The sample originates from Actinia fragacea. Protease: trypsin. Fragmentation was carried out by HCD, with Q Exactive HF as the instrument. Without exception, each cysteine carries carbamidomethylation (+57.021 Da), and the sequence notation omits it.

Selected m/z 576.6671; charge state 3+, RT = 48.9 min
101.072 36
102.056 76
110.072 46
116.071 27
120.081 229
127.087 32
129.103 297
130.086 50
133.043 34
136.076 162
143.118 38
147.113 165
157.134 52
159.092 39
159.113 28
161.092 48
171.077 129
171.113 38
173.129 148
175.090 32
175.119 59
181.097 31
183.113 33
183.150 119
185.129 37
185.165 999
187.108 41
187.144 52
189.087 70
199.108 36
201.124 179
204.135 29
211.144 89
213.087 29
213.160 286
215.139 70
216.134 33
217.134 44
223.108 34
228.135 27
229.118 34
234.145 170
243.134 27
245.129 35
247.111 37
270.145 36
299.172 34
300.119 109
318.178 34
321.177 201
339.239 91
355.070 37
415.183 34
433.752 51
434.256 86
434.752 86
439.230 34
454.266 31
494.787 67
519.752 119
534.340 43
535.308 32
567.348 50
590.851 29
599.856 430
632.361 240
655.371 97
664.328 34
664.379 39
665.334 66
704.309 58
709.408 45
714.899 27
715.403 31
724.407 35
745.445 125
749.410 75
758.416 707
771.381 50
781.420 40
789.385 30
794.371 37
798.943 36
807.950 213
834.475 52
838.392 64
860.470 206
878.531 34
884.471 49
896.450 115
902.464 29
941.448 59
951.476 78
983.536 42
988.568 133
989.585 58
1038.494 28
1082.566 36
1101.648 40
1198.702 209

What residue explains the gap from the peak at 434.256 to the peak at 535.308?
The residue matching the gap of 101.052 is threonine (T), residue mass 101.048.

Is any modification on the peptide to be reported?
No, none.

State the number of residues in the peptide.
It contains 16 residues.

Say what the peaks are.
y1 +K	147.113
y2 +S	234.145
y3 +S	321.177
y3^2	161.092
y4 +L	434.256
y5 +T	535.308
y6 +P	632.361
y7 +L	745.445
y8 +D	860.470
y9 +K	988.568
y9^2	494.787
y10 +L	1101.648
y11 +P	1198.702
y11^2	599.856
y12^2 +E	664.379
y13^2 +T	714.899
y14^2 +S	758.416
y15^2 +V	807.950
b2 +IV	213.160
b9	983.536
y1-H2O	129.103
y1-NH3	130.086
y2-H2O	216.134
y11-H2O^2	590.851
y12-H2O^2	655.371
y14-H2O^2	749.410
y15-H2O^2	798.943
a2	185.165
internal VS-CO	159.113
internal ST-H2O	171.077
internal PT-CO	171.113
internal LS-CO	173.129
internal PT-H2O	181.097
internal LS-H2O	183.113
internal PL-CO	183.150
internal VS	187.108
internal TL-CO	187.144
internal ST	189.087
internal PT	199.108
internal LS	201.124
internal PL	211.144
internal TL	215.139
internal DL	229.118
internal PLK	339.239
internal STEP	415.183
internal PLKD	454.266
internal PLKDL	567.348
Imm-E	102.056
y13^2 isotope	715.403

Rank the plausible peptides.
IVSTEPLKDLPTLSSK
Assignment confidence: very high, 99%